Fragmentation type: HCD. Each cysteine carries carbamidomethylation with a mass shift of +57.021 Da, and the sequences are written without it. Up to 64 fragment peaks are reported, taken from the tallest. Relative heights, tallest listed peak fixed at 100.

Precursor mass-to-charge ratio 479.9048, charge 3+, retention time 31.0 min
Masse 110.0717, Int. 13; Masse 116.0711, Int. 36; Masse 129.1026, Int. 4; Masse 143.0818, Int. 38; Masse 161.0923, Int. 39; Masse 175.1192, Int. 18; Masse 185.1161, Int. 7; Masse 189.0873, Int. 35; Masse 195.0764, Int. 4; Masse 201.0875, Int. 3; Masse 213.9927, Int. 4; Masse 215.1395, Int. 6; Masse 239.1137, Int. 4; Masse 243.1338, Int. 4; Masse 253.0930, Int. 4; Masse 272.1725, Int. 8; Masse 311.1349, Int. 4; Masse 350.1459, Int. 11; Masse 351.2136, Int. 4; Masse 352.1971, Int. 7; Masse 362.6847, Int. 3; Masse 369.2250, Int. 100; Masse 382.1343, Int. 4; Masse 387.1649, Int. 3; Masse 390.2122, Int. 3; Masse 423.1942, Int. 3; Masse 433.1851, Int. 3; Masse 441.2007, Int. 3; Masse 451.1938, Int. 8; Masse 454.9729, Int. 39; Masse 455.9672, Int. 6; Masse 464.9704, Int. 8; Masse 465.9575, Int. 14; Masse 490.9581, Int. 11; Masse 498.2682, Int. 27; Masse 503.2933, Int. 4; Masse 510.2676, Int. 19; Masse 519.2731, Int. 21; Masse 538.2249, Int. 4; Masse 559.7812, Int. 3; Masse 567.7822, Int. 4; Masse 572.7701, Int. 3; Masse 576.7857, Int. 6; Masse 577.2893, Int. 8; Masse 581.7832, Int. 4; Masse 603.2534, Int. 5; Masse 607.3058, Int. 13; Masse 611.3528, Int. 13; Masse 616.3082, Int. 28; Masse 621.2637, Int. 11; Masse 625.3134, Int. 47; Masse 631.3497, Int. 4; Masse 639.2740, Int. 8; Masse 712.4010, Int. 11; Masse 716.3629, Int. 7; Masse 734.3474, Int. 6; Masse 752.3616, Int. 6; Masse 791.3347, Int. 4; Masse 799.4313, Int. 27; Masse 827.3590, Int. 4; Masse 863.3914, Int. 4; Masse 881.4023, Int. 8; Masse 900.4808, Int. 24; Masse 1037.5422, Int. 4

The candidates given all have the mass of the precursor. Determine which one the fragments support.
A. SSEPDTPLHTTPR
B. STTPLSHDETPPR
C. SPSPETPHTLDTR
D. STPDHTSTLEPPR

Answer: D
Matched b and y ions per candidate: 4 for A, 7 for B, 2 for C and 17 for D.

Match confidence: 99%
Fragment matches: 175.12 y1, 272.17 y2, 369.23 y3, 185.12 y3^2, 498.27 y4, 611.35 y5, 712.40 y6, 799.43 y7, 900.48 y8, 1037.54 y9, 519.27 y9^2, 576.79 y10^2, 625.31 y11^2, 189.09 b2, 538.22 b5, 639.27 b6, 827.36 b8, 351.21 y3-18, 352.20 y3-17, 510.27 y9-18^2, 567.78 y10-18^2, 616.31 y11-18^2, 621.26 b6-18, 311.13 b6-18^2, 161.09 a2, 215.14 int TL, 239.11 int HT, 243.13 int LE, 253.09 int DH, 350.15 int PDH, 451.19 int TPDH, 110.07 Imm-H, 577.29 y10^2 13C